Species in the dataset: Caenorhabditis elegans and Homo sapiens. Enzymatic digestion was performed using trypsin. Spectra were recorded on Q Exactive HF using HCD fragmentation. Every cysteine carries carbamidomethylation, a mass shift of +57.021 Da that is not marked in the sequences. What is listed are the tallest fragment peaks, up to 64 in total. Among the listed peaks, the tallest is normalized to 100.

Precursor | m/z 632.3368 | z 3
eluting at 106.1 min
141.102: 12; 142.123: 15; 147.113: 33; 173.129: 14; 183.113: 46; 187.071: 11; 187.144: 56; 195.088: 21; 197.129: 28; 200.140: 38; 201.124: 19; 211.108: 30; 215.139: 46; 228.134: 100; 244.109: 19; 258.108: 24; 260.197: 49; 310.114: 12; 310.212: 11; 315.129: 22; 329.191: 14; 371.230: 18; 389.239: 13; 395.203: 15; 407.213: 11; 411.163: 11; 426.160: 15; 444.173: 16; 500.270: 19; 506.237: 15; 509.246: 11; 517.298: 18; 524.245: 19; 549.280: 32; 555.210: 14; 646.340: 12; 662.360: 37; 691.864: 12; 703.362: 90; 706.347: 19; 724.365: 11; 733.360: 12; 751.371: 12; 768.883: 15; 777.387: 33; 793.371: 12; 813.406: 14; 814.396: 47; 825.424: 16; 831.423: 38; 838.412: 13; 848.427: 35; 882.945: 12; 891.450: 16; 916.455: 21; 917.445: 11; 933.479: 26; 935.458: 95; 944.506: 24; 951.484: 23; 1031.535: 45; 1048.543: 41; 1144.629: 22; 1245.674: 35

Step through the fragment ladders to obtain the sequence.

Precursor (3+) at m/z 632.3368: neutral mass 1893.989 Da.

The y series goes from the C-terminus, and its starting value is water plus a proton (19.018):
y1 147.113: +128.095 = K
y2 260.197: +113.084 = L/I
y3 389.239: +129.042 = E
y4 517.298: +128.059 = Q
y5 646.340: +129.042 = E
y6 703.362: +57.022 = G
y7 831.423: +128.061 = Q
y8 944.506: +113.083 = L/I
y9 1031.535: +87.029 = S
y10 1144.629: +113.094 = L/I
y11 1245.674: +101.045 = T
Going from the last y ion to the whole peptide (MH+): 649.32 = an unread stretch

We read the b series from the N-terminus, starting from a proton (1.007):
b2 228.134: +227.127 = a mass that would fit A + R, or L/I + N, or Q + V
b 751.371: +523.237 = an unread stretch
b 951.484: +200.113 = a mass that would fit L/I + S, or T + V

The complement of y 1245.674 lies 422.20 from b 228.134: an unread stretch

Reading, N- to C-terminus: <gap 227.127><gap 422.20>TLSLQGEQELK (unresolved stretches are given as masses). Read L as L or I.

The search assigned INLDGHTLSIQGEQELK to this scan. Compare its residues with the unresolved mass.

Gap 227.127 -> IN (227.127)
Gap 422.20 -> LDGH (422.191)
Peptide mass: 1893.980 Da (calculated).

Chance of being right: 0.99
Ion assignments: 147.113 = y1, 260.197 = y2, 389.239 = y3, 517.298 = y4, 646.340 = y5, 703.362 = y6, 831.423 = y7, 944.506 = y8, 1031.535 = y9, 1144.629 = y10, 1245.674 = y11, 691.864 = y12(2+), 891.450 = y16(2+), 228.134 = b2, 751.371 = b7, 951.484 = b9, 371.230 = y3-18, 500.270 = y4-17, 813.406 = y7-18, 814.396 = y7-17, 407.213 = y7-18(2+), 768.883 = y14-18(2+), 825.424 = y15-18(2+), 882.945 = y16-17(2+), 211.108 = b2-17, 733.360 = b7-18, 933.479 = b9-18, 200.140 = a2, 173.129 = internal LS-28, 183.113 = internal LS-18, 187.071 = internal GE, 195.088 = internal GH, 201.124 = internal LS, 258.108 = internal EQ, 310.114 = internal DGH, 315.129 = internal QGE, 411.163 = internal DGHT, 444.173 = internal GEQE
Probable second peptide in the scan: LTISADLGYGPR (2+), giving 215.139 = b2, 329.191 = y3, 549.280 = y5, 662.360 = y6, 777.387 = y7, 848.427 = y8, 935.458 = y9, 1048.543 = y10